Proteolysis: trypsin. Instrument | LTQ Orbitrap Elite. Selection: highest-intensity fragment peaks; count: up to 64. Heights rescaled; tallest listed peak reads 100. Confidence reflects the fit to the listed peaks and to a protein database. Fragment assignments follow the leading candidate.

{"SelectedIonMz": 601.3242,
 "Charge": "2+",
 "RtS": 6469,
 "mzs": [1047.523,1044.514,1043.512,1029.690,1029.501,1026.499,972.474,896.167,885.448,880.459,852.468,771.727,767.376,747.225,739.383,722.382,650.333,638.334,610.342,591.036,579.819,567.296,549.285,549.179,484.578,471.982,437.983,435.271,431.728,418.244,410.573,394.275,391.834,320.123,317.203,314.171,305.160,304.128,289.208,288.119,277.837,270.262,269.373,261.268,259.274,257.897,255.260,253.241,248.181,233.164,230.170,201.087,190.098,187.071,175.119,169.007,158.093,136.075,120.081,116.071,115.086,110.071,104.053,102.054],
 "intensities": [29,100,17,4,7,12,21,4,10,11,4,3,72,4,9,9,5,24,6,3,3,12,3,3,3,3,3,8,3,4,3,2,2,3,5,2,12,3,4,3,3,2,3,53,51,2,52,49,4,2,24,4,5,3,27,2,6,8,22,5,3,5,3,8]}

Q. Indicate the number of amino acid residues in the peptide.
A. Peptide length = 8 residues.

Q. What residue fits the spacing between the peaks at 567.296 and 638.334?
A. Gap of 71.038 observed, consistent with residue mass 71.037 for alanine (A).

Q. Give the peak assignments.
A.
* 102.054 = immonium E
* 120.081 = immonium F
* 136.075 = immonium Y
* 158.093 = y1-17
* 175.119 = y1
* 230.170 = intact tag
* 288.119 = SAE internal
* 289.208 = a1
* 305.160 = y2-17
* 314.171 = AEL internal
* 317.203 = b1
* 418.244 = y3-17
* 435.271 = y3
* 549.285 = b3-18
* 567.296 = b3
* 610.342 = a4
* 638.334 = b4
* 722.382 = y6
* 739.383 = a5
* 767.376 = b5
* 852.468 = a6
* 880.459 = b6
* 885.448 = y7

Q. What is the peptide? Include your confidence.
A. (tmt)-SYSAELFR
Est. probability: 0.99

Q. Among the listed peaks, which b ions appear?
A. b1, b3, b4, b5 and b6.